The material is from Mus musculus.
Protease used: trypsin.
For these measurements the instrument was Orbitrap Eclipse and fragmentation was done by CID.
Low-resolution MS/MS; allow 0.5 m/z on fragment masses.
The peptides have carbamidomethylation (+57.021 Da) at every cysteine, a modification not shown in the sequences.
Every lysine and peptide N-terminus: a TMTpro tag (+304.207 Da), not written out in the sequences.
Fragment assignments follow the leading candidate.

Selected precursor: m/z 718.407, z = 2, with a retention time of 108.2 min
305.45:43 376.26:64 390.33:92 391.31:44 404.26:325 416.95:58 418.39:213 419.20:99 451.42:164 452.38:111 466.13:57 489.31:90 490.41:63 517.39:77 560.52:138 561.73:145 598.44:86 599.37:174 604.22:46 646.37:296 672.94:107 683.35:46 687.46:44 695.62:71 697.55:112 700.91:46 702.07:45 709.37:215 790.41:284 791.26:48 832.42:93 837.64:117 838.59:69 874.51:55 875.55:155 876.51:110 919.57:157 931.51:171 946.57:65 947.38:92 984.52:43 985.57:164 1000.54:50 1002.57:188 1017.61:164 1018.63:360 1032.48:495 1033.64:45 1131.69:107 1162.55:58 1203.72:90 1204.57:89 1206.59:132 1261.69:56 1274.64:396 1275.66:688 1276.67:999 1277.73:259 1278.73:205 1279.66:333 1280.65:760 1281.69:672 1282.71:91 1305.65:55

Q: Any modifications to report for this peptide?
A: No, there is none to report.

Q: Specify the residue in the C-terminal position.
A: R, arginine.

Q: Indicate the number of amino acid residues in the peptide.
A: 9 residues in total.

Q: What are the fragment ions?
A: 604.22 y5, 790.41 y6, 919.57 y7, 1032.48 y8, 404.26 b1, 517.39 b2, 646.37 b3, 832.42 b4, 931.51 b5, 1002.57 b6, 1162.55 b7, 1261.69 b8, 984.52 b6-H2O, 376.26 a1, 489.31 a2, 709.37 precursor-H2O^2, 791.26 y6 13C, 1033.64 y8 13C

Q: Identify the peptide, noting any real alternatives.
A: {"VLEWVACVR": "99%"}

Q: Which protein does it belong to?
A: Prolyl endopeptidase (Prep, Q9QUR6), residues 337 to 345.